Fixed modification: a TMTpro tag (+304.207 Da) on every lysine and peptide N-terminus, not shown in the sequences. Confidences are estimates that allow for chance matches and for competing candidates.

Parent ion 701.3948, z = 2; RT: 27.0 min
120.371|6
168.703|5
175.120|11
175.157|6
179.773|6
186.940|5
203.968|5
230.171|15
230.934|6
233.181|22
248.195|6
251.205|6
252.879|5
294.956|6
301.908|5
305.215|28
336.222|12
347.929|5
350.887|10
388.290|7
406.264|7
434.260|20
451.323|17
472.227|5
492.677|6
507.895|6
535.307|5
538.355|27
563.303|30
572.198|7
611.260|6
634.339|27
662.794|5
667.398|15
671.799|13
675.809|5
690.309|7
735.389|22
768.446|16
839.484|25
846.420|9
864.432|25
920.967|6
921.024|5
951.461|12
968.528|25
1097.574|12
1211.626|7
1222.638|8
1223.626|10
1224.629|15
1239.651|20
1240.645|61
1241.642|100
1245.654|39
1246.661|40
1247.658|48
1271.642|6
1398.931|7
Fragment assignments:
- y1, 451.32
- y2, 538.36
- y3, 667.40
- y4, 768.45
- y5, 839.48
- y6, 968.53
- b1, 434.26
- b2, 563.30
- b3, 634.34
- b4, 735.39
- b5, 864.43
- b6, 951.46
- b5-H2O, 846.42
- a1, 406.26
- a2, 535.31
- intact tag, 305.22
Proposed peptides:
  EEATESK: 0.99
Mods: only the fixed ones | Chemical formula: C47[13C]14H102N10[15N]4O22 | Error: +7.6 ppm | Matched intensity: 34% | Backbone bonds with an ion: 6 of 6 | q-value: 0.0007 | From protein: U2 snRNP-associated SURP motif-containing protein (U2surp, Q6NV83) | Residues: 823-829 | Protein's organism: Mus musculus | Measured neutral mass: 1400.775 Da | Residues whose order the peaks leave open: none

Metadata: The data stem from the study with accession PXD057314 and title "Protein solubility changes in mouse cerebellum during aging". Organism: Mus musculus. Experimental condition: run type: fraction series; material: cerebellum; fraction: 30. Proteins were cut into peptides with trypsin. Spectra from Orbitrap Exploris 480, fragmentation method HCD.